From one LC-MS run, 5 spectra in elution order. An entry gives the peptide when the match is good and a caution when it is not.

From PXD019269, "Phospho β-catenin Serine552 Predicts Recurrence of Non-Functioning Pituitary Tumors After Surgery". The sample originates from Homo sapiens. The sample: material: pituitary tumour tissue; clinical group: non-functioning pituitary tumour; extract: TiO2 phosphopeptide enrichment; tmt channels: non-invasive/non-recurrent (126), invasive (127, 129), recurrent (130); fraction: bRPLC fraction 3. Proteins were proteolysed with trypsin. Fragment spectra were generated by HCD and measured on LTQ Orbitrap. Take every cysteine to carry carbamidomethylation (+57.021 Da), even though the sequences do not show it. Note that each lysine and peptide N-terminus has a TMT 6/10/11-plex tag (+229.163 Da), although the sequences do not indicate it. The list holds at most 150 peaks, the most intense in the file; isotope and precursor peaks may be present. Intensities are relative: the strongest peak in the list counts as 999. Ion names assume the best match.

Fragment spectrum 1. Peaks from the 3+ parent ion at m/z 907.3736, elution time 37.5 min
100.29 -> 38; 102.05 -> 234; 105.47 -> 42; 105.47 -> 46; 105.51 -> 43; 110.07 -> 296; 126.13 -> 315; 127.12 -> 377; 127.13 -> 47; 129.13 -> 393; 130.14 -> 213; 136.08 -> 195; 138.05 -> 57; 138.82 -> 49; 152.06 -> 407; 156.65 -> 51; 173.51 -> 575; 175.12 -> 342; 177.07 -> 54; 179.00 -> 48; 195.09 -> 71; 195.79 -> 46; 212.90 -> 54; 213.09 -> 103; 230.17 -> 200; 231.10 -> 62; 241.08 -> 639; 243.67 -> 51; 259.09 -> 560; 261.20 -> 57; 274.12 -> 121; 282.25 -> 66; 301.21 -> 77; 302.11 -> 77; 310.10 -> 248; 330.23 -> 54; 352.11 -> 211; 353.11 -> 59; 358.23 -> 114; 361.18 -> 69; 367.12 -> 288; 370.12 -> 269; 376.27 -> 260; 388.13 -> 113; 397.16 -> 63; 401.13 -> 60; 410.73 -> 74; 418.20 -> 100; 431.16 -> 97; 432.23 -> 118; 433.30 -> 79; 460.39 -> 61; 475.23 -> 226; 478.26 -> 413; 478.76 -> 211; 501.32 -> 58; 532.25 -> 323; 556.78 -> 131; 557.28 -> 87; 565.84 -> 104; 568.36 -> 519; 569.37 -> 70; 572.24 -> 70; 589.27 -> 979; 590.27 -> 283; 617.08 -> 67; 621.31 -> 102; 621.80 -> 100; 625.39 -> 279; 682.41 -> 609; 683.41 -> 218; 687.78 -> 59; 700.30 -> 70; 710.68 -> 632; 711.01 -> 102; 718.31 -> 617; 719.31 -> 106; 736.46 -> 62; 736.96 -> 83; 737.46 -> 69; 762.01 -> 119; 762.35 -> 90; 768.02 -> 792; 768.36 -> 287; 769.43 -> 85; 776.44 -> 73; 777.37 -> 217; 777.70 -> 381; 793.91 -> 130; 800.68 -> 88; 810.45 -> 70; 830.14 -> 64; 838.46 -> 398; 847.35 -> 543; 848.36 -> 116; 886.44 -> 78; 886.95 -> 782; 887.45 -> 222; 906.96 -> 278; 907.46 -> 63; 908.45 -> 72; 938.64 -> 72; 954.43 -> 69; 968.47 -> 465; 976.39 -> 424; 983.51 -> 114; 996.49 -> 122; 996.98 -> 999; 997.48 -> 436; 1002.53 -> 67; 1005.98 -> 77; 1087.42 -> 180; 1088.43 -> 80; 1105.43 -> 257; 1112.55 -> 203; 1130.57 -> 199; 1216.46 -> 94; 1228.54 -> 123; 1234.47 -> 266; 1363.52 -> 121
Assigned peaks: y1 = 175.12 | y3 = 361.18 | y4 = 418.20 | y5 = 475.23 | y6 = 532.25 | y7 = 589.27 | y8 = 718.31 | y9 = 847.35 | y10 = 976.39 | y11 = 1105.43 | y12 = 1234.47 | y13 = 1363.52 | b1 = 301.21 | b2 = 358.23 | b4 = 568.36 | b5 = 625.39 | b6 = 682.41 | b7 = 769.43 | b10 = 1228.54 | y7-NH3 = 572.24 | y8-H2O = 700.30 | y11-H2O = 1087.42 | y12-H2O = 1216.46 | b8-H3PO4 = 838.46 | b10-H3PO4 = 1130.57 | a2 = 330.23 | int. EEE-H2O = 370.12 | int. EEE = 388.13 | Imm-E = 102.05 | Imm-Y = 136.08 | cleaved tag = 230.17 | tag reporter = 126.13 | tag reporter = 127.12 | tag reporter = 127.13 | tag reporter = 129.13 | tag reporter = 130.14 | b4 iso1 = 569.37 | y7 iso1 = 590.27 | b6 iso1 = 683.41 | y8 iso1 = 719.31 | y9 iso1 = 848.36 | y11-H2O iso1 = 1088.43
Plausible peptides:
- AGPLGGSS(ph)YEEEEEEEEGGGGGER - 75%
- AGPLGGS(ph)SYEEEEEEEEGGGGGER - 20%
The fragments leave the site open.
Source protein: Nectin-1 (NECTIN1, Q15223) | Precursor neutral mass: 2719.099 Da

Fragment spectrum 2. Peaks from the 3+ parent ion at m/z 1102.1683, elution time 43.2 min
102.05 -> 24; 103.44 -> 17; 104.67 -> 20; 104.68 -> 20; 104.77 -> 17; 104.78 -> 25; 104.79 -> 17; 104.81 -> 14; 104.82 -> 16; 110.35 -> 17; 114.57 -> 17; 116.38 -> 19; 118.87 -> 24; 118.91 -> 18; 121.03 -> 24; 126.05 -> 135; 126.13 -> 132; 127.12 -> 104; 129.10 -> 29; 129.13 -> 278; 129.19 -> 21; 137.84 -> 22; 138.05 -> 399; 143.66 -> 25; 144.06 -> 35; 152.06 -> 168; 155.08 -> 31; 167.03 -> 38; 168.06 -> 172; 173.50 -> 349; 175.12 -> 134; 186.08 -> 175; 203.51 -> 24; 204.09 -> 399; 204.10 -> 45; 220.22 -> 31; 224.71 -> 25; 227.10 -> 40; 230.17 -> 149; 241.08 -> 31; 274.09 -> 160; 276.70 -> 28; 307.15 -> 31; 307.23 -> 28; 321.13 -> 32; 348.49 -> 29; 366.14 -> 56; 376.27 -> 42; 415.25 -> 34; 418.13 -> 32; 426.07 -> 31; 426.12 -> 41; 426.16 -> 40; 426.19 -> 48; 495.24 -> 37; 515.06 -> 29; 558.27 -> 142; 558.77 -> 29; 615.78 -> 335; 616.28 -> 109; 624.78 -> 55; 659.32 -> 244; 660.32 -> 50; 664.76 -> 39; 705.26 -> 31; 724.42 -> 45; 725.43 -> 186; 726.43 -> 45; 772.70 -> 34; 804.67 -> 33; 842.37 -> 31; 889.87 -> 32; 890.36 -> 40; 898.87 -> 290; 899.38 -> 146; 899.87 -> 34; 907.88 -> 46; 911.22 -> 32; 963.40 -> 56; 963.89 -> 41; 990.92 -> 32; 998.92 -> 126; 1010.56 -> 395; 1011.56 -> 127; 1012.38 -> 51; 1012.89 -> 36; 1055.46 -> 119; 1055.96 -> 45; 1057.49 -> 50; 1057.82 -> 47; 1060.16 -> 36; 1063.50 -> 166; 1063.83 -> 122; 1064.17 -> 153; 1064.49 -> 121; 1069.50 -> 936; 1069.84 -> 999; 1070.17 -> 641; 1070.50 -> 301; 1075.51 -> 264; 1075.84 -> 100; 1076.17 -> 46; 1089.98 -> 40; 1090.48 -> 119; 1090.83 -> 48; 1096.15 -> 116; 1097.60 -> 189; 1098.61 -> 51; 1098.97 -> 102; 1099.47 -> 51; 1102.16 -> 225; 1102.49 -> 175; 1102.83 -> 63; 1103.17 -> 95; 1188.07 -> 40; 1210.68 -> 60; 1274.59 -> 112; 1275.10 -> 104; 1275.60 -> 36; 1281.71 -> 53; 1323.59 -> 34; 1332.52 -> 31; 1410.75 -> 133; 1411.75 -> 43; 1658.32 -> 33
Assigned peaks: y1 = 175.12 | y7 = 725.43 | y10 = 1010.56 | y11 = 1097.60 | y12 = 1210.68 | y13 = 1281.71 | y14 = 1410.75 | y25++ = 1323.59 | b2 = 415.25 | b4 = 659.32 | b7++ = 495.24 | b10++ = 664.76 | b14++ = 890.36 | b16++ = 1012.38 | y25-H3PO4++ = 1274.59 | b9-H3PO4++ = 558.27 | b10-H3PO4++ = 615.78 | b15-H3PO4++ = 898.87 | b16-H3PO4++ = 963.40 | b17-H3PO4++ = 998.92 | b18-H3PO4++ = 1055.46 | b19-H3PO4++ = 1098.97 | prec-H3PO4+++ = 1069.50 | prec-H2O+++ = 1096.15 | prec+++ = 1102.16 | int. PG = 155.08 | Imm-E = 102.05 | cleaved tag = 230.17 | tag reporter = 126.13 | tag reporter = 127.12 | tag reporter = 129.13 | b9-H3PO4++ iso1 = 558.77 | b10-H3PO4++ iso1 = 616.28 | b4 iso1 = 660.32 | y7 iso1 = 726.43 | b15-H3PO4++ iso1 = 899.38 | b15-H3PO4++ iso2 = 899.87 | b16-H3PO4++ iso1 = 963.89 | y10 iso1 = 1011.56 | b16++ iso1 = 1012.89 | b18-H3PO4++ iso1 = 1055.96 | prec-H3PO4+++ iso1 = 1069.84 | prec-H3PO4+++ iso2 = 1070.17 | prec-H3PO4+++ iso3 = 1070.50 | y11 iso1 = 1098.61 | b19-H3PO4++ iso1 = 1099.47 | prec+++ iso1 = 1102.49 | prec+++ iso2 = 1102.83 | prec+++ iso3 = 1103.17 | y25-H3PO4++ iso1 = 1275.10 | y25-H3PO4++ iso2 = 1275.60 | y14 iso1 = 1411.75
Plausible peptides:
- GQEDSSRGS(ph)DNSSYDEALSPTSPGPLSVR - 65%
- GQEDS(ph)SRGSDNSSYDEALSPTSPGPLSVR - 10%
- GQEDSS(ph)RGSDNSSYDEALSPTSPGPLSVR - 10%
The fragments leave the site open.
Source protein: Polyhomeotic-like protein 1 (PHC1, P78364) | Precursor neutral mass: 3303.483 Da

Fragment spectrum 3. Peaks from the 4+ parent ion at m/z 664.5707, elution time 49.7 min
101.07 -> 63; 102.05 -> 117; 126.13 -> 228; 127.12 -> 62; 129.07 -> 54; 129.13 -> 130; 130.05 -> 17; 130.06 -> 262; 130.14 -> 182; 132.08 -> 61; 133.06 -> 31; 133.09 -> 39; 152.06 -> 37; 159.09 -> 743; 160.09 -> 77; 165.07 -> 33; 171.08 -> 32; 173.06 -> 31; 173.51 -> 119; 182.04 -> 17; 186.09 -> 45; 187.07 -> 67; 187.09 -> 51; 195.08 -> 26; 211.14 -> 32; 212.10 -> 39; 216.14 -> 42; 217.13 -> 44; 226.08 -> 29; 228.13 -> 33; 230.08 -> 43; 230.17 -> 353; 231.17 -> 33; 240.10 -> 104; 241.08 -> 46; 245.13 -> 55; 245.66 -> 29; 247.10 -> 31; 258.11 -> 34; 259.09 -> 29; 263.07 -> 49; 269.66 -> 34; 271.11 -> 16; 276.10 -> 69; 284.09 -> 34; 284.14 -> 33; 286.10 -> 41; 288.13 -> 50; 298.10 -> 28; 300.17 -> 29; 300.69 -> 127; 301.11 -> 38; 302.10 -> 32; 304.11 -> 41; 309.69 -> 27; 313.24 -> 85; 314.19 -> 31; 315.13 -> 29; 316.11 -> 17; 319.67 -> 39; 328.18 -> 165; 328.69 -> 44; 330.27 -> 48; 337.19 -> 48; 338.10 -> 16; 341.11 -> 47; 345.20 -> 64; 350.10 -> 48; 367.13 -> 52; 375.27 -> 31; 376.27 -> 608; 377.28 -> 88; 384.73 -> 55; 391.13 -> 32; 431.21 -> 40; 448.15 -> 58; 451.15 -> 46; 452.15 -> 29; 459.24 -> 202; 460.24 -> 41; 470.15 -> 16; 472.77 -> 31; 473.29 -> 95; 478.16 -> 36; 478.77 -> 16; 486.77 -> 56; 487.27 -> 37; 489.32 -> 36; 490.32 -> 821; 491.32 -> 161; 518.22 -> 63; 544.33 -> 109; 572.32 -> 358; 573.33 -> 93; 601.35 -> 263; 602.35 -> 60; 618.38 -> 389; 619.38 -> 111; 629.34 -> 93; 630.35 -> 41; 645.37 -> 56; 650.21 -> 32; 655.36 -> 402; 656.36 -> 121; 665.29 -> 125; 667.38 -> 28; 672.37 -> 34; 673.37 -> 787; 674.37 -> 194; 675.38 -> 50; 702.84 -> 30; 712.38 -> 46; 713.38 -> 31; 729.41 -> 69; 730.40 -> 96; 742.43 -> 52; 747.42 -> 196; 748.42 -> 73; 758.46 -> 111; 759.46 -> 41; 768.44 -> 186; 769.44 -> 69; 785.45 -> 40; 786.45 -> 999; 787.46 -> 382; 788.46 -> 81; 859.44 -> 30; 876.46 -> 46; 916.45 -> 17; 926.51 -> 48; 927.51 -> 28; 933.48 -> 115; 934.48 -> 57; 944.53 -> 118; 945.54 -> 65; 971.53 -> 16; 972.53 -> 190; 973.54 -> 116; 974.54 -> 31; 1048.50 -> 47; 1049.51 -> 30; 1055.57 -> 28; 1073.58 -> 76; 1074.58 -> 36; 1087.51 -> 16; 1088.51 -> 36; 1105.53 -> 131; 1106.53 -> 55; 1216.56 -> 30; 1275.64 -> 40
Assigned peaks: y1 = 376.27 | y2 = 490.32 | y2++ = 245.66 | y3 = 618.38 | y3++ = 309.69 | y4 = 747.42 | y5 = 876.46 | y6 = 933.48 | y7 = 1048.50 | y8 = 1105.53 | b1 = 345.20 | b2 = 459.24 | b3 = 572.32 | b4 = 673.37 | b5 = 786.45 | b6 = 972.53 | b7 = 1073.58 | b9 = 1275.64 | y2-NH3 = 473.29 | y3-NH3 = 601.35 | y4-H2O = 729.41 | y4-NH3 = 730.40 | y5-NH3 = 859.44 | y6-NH3 = 916.45 | y8-H2O = 1087.51 | y8-NH3 = 1088.51 | y9-NH3 = 1216.56 | b4-H2O = 655.36 | b5-H2O = 768.44 | b7-H2O = 1055.57 | a3 = 544.33 | a4 = 645.37 | a5 = 758.46 | int. GD = 173.06 | int. QG = 186.09 | int. GE = 187.07 | int. NL = 228.13 | int. GDG = 230.08 | int. EQ-H2O = 240.10 | int. EE-H2O = 241.08 | int. EQ = 258.11 | int. EE = 259.09 | int. DM(ox) = 263.07 | int. M(ox)Q = 276.10 | int. DGE-H2O = 284.09 | int. TSD-H2O = 286.10 | int. WT = 288.13 | int. GEE-H2O = 298.10 | int. LW = 300.17 | int. QGD = 301.11 | int. DGE = 302.10 | int. TSD = 304.11 | int. GEE = 316.11 | int. SDM(ox) = 350.10 | int. DM(ox)Q = 391.13 | int. DM(ox)QG = 448.15 | int. TSDM(ox) = 451.15 | int. SDM(ox)Q = 478.16 | Imm-Q = 101.07 | Imm-E = 102.05 | Imm-W = 159.09 | cleaved tag = 230.17 | tag reporter = 126.13 | tag reporter = 127.12 | tag reporter = 129.13 | tag reporter = 130.14 | Imm-W iso1 = 160.09 | cleaved tag iso1 = 231.17 | y1 iso1 = 377.28 | b2 iso1 = 460.24 | y2 iso1 = 491.32 | b3 iso1 = 573.33 | y3-NH3 iso1 = 602.35 | y3 iso1 = 619.38 | b4-H2O iso1 = 656.36 | b4 iso1 = 674.37 | b4 iso2 = 675.38 | y4 iso1 = 748.42 | a5 iso1 = 759.46 | b5-H2O iso1 = 769.44 | b5 iso1 = 787.46 | b5 iso2 = 788.46 | y6 iso1 = 934.48 | b6 iso1 = 973.54 | b6 iso2 = 974.54 | y7 iso1 = 1049.51 | b7 iso1 = 1074.58 | y8 iso1 = 1106.53
Plausible peptides:
- DNLTLWTSDM(ox)QGDGEEQNK - 99%
Source protein: 14-3-3 protein epsilon (YWHAE, P62258) | Precursor neutral mass: 2654.254 Da

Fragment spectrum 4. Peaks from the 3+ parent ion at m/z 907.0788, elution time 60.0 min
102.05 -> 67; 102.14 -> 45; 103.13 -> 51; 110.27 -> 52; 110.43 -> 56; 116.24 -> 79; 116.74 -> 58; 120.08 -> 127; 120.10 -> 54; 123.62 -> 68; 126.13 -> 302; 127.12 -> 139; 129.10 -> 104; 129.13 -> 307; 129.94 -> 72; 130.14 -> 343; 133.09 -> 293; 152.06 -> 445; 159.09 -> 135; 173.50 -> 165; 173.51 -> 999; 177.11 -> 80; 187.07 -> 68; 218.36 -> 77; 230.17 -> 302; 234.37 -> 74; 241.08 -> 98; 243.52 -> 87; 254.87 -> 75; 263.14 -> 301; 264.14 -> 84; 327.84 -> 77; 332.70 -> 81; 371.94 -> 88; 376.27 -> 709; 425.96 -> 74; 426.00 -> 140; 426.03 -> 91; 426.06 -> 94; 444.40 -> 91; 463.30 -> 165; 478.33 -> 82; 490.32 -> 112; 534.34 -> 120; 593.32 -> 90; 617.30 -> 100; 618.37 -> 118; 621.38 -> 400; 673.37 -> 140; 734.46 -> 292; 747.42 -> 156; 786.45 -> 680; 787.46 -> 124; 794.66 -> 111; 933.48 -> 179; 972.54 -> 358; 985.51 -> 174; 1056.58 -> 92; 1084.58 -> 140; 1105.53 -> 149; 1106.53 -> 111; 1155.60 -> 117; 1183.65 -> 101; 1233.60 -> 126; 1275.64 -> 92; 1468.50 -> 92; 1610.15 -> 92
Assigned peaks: y1 = 376.27 | y2 = 490.32 | y3 = 618.37 | y4 = 747.42 | y6 = 933.48 | y8 = 1105.53 | y9 = 1233.60 | y9++ = 617.30 | b4 = 673.37 | b5 = 786.45 | b6 = 972.54 | Imm-E = 102.05 | Imm-W = 159.09 | cleaved tag = 230.17 | tag reporter = 126.13 | tag reporter = 127.12 | tag reporter = 129.13 | tag reporter = 130.14 | b5 iso1 = 787.46 | y8 iso1 = 1106.53
Plausible peptides:
- DNLTLWTS(ph)DMQGDGEEQNK - 85%
- DNLTLWT(ph)SDMQGDGEEQNK - 10%
The fragments leave the site open.
Source protein: 14-3-3 protein epsilon (YWHAE, P62258) | Precursor neutral mass: 2718.215 Da

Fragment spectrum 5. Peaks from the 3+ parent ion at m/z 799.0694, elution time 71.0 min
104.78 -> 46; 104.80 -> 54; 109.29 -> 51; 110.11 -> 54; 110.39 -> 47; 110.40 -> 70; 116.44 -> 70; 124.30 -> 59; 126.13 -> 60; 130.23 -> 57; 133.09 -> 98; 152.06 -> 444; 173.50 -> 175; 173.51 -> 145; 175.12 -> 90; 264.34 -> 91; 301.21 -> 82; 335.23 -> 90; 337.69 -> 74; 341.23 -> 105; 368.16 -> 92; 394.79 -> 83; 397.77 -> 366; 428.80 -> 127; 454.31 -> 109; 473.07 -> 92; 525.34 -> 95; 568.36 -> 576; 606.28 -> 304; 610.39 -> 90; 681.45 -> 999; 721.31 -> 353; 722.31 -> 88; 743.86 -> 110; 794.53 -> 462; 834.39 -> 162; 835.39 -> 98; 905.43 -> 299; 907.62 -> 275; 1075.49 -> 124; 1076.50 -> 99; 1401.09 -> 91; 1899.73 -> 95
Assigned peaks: y1 = 175.12 | y5 = 606.28 | y6 = 721.31 | y7 = 834.39 | y8 = 905.43 | b1 = 301.21 | b4 = 568.36 | b5 = 681.45 | b6 = 794.53 | b7 = 907.62 | y10-H3PO4 = 1075.49 | tag reporter = 126.13 | y10-H3PO4 iso1 = 1076.50
Plausible peptides:
- APGIILLDEATS(ph)ALDTSNER - 80%
- APGIILLDEAT(ph)SALDTSNER - 20%
The fragments leave the site open.
Source protein: ATP-binding cassette sub-family B member 6 (ABCB6, Q9NP58) | Precursor neutral mass: 2394.186 Da